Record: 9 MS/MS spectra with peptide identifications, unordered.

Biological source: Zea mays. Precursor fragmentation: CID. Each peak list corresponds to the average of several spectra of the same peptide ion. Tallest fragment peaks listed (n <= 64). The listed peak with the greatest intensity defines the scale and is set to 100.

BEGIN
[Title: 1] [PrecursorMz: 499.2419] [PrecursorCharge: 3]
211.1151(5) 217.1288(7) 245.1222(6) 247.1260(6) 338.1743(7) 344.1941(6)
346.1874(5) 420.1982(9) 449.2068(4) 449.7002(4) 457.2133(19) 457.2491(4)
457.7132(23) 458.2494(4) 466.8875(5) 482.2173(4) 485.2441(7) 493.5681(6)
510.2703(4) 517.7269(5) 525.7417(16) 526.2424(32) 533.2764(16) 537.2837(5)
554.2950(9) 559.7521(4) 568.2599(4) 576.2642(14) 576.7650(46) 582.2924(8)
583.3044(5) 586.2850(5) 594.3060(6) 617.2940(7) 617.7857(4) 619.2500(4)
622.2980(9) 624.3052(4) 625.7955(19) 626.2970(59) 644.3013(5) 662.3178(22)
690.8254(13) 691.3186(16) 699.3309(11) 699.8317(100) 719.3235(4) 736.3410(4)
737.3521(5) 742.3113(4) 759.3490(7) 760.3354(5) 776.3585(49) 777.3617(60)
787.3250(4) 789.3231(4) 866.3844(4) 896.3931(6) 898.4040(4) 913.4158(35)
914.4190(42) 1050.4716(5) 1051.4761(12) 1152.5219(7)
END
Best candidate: PFVTHHN[+0.9840]ELNMR (0.99)
Share of listed intensity explained: 66%
Labelled peaks:
- 217.13: a2
- 245.12: b2
- 344.19: b3
- 420.20: y3
- 449.21: y7-NH3^2
- 457.71: y7^2
- 466.89: y11^3
- 482.22: b8^2
- 485.24: internal-FVTH
- 493.57: precursor-NH3^3
- 517.73: y8-NH3^2
- 526.24: y8^2
- 533.28: y4
- 568.26: y9-NH3^2
- 576.77: y9^2
- 582.29: b5
- 583.30: b5 13C
- 617.29: y10-H2O^2
- 617.79: y10-NH3^2
- 626.30: y10^2
- 644.30: y5-H2O
- 662.32: y5
- 690.83: y11-H2O^2
- 691.32: y11-NH3^2
- 699.83: y11^2
- 759.35: y6-H2O
- 760.34: y6-NH3
- 777.36: y6
- 896.39: y7-H2O
- 914.42: y7
- 1051.48: y8
- 1152.52: y9

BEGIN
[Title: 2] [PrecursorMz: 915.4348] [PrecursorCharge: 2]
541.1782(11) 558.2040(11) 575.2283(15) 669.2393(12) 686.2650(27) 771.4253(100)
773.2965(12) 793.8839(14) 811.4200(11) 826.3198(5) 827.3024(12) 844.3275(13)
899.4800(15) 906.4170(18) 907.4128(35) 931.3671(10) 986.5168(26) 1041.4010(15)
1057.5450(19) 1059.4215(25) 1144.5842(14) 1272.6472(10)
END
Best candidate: NEGEQQSASQPNQTIAK (0.90)
Share of listed intensity explained: 86%
Labelled peaks:
- 541.18: b5-NH3
- 558.20: b5
- 669.24: b6-NH3
- 686.27: b6
- 771.43: y7
- 773.30: b7
- 793.88: y15^2
- 826.32: b8-H2O
- 827.30: b8-NH3
- 844.33: b8
- 899.48: y8
- 906.42: precursor-H2O^2
- 931.37: b9
- 986.52: y9
- 1041.40: b10-H2O
- 1057.55: y10
- 1059.42: b10
- 1144.58: y11
- 1272.65: y12

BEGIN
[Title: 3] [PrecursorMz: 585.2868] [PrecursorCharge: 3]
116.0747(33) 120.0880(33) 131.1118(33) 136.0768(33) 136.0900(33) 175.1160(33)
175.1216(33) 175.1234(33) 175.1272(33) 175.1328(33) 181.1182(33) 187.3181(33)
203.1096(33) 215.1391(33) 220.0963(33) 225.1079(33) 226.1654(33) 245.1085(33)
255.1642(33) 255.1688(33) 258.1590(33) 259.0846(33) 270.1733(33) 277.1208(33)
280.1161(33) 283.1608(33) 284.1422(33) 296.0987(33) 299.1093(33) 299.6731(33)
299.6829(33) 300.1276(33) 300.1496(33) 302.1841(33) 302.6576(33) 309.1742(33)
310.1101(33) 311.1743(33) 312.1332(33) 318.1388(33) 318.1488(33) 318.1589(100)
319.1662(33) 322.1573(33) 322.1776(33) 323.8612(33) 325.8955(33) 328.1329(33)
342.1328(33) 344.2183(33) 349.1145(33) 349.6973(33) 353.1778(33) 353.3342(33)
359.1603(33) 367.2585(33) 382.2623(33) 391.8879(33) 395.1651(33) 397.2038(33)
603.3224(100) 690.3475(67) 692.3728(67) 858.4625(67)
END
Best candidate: M[+15.9949]AVITTTDASGSPLAM[+15.9949]R (0.90)
Share of listed intensity explained: 14%
Labelled peaks:
- 175.12: y1
- 258.16: y2-CH4SO
- 300.13: b3-H2O
- 318.15: b3
- 322.16: y2
- 603.32: y5
- 690.35: y6

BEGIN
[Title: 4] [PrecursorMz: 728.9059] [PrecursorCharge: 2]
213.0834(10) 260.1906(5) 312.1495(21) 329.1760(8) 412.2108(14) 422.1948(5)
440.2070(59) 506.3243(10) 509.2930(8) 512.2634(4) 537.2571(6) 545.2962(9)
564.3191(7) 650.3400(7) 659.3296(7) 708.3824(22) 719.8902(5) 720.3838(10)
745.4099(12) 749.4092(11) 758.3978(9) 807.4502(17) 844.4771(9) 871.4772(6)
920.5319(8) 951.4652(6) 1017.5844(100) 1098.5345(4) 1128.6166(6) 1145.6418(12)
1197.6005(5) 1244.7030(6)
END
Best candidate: PDVQPLVSDFVLK (0.99)
Share of listed intensity explained: 87%
Labelled peaks:
- 213.08: b2
- 260.19: y2
- 312.15: b3
- 412.21: a4
- 422.19: b4-H2O
- 440.21: b4
- 506.32: y4
- 509.29: y9^2
- 512.26: internal-PLVSD
- 537.26: b5
- 564.32: y10-H2O^2
- 650.34: b6
- 659.33: internal-PLVSDF
- 708.38: y6
- 719.89: precursor-H2O^2
- 720.38: precursor-NH3^2
- 749.41: b7
- 807.45: y7
- 920.53: y8
- 951.47: b9
- 1017.58: y9
- 1098.53: b10
- 1128.62: y10-NH3
- 1145.64: y10
- 1197.60: b11
- 1244.70: y11

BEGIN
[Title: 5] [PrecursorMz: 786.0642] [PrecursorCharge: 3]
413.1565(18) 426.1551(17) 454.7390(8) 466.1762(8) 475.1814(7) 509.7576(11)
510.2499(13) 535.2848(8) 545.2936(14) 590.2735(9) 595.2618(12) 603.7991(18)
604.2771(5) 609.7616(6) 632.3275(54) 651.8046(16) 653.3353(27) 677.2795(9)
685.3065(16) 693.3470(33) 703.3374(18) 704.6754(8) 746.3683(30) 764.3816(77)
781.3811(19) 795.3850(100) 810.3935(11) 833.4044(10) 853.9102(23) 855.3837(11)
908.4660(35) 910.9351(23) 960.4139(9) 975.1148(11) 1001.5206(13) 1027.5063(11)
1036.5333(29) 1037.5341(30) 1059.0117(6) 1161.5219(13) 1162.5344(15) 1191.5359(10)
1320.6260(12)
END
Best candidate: PAAPPTSAAPSDGSIQLYSQIER (0.90)
Share of listed intensity explained: 55%
Labelled peaks:
- 454.74: y7^2
- 509.76: y8-H2O^2
- 510.25: y8-NH3^2
- 535.28: b6
- 545.29: y4
- 632.33: y5
- 693.35: b8
- 746.37: b9-H2O
- 764.38: b9
- 795.39: y6
- 908.47: y7
- 1036.53: y8
- 1037.53: y8 13C
- 1059.01: y20^2
- 1320.63: b15

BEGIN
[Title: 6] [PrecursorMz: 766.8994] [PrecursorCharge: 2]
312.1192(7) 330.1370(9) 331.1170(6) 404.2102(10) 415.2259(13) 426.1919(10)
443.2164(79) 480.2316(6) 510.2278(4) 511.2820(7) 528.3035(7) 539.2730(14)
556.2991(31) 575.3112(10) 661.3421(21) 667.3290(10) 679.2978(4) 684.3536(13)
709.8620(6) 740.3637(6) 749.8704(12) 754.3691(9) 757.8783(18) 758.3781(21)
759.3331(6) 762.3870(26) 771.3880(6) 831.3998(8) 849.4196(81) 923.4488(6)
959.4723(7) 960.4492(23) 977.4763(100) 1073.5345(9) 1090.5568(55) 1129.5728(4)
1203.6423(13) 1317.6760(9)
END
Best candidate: NTNLLQSTSGLQEK (0.99)
Share of listed intensity explained: 91%
Labelled peaks:
- 312.12: b3-H2O
- 330.14: b3
- 404.21: y3
- 415.23: a4
- 426.19: b4-NH3
- 443.22: b4
- 480.23: y9-H2O^2
- 528.30: a5
- 539.27: b5-NH3
- 556.30: b5
- 661.34: y6
- 667.33: b6-NH3
- 684.35: b6
- 709.86: y13^2
- 754.37: b7-NH3
- 757.88: precursor-H2O^2
- 758.38: precursor-NH3^2
- 762.39: y7
- 771.39: b7
- 831.40: y8-H2O
- 849.42: y8
- 959.47: b9
- 960.45: y9-NH3
- 977.48: y9
- 1073.53: y10-NH3
- 1090.56: y10
- 1129.57: b11
- 1203.64: y11
- 1317.68: y12

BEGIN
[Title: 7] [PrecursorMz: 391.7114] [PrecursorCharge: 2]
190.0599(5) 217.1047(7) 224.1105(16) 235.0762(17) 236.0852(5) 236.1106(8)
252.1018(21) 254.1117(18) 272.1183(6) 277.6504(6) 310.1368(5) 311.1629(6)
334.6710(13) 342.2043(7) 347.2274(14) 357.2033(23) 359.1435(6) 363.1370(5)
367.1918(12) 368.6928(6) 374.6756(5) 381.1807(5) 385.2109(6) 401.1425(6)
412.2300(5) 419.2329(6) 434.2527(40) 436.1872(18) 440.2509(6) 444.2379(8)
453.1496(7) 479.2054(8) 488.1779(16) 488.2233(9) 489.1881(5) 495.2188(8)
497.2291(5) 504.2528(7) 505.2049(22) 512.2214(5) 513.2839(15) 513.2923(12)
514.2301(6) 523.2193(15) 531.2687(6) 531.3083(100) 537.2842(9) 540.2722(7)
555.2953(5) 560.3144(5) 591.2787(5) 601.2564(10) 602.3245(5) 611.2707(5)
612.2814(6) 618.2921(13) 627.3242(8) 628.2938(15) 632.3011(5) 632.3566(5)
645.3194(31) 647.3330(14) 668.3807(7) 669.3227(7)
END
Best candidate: NHPSSLK (0.98)
Share of listed intensity explained: 46%
Labelled peaks:
- 224.11: a2
- 235.08: b2-NH3
- 252.10: b2
- 254.11: internal-PSS-H2O
- 272.12: internal-PSS
- 310.14: b6-NH3^2
- 347.23: y3
- 434.25: y4
- 436.19: b4
- 495.22: a5
- 505.20: b5-H2O
- 513.29: y5-H2O
- 523.22: b5
- 531.31: y5
- 618.29: b6-H2O
- 668.38: y6

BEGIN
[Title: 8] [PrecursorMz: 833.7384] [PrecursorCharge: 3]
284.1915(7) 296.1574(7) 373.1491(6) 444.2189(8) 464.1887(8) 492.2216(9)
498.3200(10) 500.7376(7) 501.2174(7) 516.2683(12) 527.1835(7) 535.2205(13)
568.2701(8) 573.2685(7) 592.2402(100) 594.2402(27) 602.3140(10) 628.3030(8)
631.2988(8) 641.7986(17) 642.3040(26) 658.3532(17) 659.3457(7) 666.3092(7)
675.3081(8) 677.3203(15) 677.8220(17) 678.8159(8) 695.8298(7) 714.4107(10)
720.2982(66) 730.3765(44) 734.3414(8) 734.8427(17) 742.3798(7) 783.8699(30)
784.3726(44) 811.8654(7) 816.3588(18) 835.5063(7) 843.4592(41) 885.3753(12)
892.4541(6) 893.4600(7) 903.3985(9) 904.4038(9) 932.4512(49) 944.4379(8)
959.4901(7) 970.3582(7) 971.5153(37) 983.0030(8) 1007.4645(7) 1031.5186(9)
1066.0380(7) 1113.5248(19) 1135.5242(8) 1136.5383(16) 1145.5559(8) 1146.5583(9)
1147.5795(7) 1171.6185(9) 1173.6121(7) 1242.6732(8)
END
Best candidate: LLGTLC[+57.0215]SFDQFAN[+0.9840]VVLQGAC[+57.0215]ER (0.85); LLGTLC[+57.0215]SFDQ[+0.9840]FANVVLQGAC[+57.0215]ER (0.10)
Share of listed intensity explained: 37%
Labelled peaks (top candidate):
- 284.19: b3
- 464.19: y3
- 498.32: b5
- 516.27: y9^2
- 535.22: y4
- 592.24: y5
- 658.35: b6
- 659.35: b6 13C
- 720.30: y6
- 816.36: y7-NH3
- 892.45: b8
- 893.46: b8 13C
- 932.45: y8
- 1007.46: b9
- 1031.52: y9
- 1135.52: b10
- 1146.56: y10
- 1147.58: y10 13C

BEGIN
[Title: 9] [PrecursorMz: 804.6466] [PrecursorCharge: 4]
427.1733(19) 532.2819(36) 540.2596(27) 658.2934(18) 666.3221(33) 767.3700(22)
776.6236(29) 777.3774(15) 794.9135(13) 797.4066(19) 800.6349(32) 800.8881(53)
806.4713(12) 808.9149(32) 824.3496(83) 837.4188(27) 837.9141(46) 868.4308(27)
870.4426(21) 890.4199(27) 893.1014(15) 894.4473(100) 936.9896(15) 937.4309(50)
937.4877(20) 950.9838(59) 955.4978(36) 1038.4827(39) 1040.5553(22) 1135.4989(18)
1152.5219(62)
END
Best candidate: LPDDVVSAAIQGHVDVGNIYNTIDDFHYK (0.90)
Share of listed intensity explained: 61%
Labelled peaks:
- 427.17: internal-PDDV
- 540.26: b5
- 658.29: y10^2
- 797.41: b8
- 808.91: b16^2
- 824.35: y6
- 837.42: b17^2
- 837.91: b17^2 13C
- 868.43: b9
- 894.45: b18^2
- 937.43: y7
- 950.98: b19^2
- 1038.48: y8
- 1135.50: y9-NH3
- 1152.52: y9